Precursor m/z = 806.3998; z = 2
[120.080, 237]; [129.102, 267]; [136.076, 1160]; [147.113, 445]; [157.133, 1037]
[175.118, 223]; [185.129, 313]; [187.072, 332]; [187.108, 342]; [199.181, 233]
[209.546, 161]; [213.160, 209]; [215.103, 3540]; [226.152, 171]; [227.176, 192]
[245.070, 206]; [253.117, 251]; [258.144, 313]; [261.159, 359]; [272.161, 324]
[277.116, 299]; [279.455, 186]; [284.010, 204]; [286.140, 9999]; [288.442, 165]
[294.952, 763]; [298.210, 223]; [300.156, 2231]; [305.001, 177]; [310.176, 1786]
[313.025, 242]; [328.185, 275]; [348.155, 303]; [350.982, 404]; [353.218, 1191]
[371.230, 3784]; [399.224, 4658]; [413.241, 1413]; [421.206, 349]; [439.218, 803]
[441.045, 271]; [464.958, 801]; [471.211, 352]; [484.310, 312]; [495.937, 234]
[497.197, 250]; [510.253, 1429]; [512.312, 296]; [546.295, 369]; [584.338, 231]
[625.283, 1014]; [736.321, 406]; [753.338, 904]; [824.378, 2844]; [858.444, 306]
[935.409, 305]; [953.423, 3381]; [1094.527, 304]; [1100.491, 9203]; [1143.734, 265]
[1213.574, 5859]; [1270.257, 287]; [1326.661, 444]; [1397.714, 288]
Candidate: VDAIIFEAQDAEYK
Confidence: very strong, 99%
Modifications: none
Calculated monoisotopic mass: 1610.7828 Da
Error: +1.4 ppm
Backbone bonds with an ion: 12 of 13
Protein: Dynein axonemal heavy chain 6 (DNAH6, Q9C0G6)
Neutral mass: 1610.785 Da
Order taken from the database: V1-D2
Peak identities:
ion	m/z
immonium F	120.080
y1-H2O+	129.102
immonium Y	136.076
y1+	147.113
int. AI-CO	157.133
int. AI	185.129
int. DA	187.072
a2+	187.108
int. II-CO	199.181
b2+	215.103
int. II	227.176
a3+	258.144
int. IF	261.159
int. FE	277.116
b3+	286.140
int. AII	298.210
int. DAI	300.156
y2+	310.176
int. FEA	348.155
a4+	371.230
b4+	399.224
int. DAII	413.241
y3-H2O+	421.206
y3+	439.218
a5+	484.310
y4+	510.253
b5+	512.312
y5+	625.283
y6-NH3+	736.321
y6+	753.338
y7+	824.378
y8-H2O+	935.409
y8+	953.423
y9+	1100.491
y10+	1213.574
y11+	1326.661

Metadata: Sample source (organism): Homo sapiens. Digestion was done with trypsin. The data were collected using HCD fragmentation.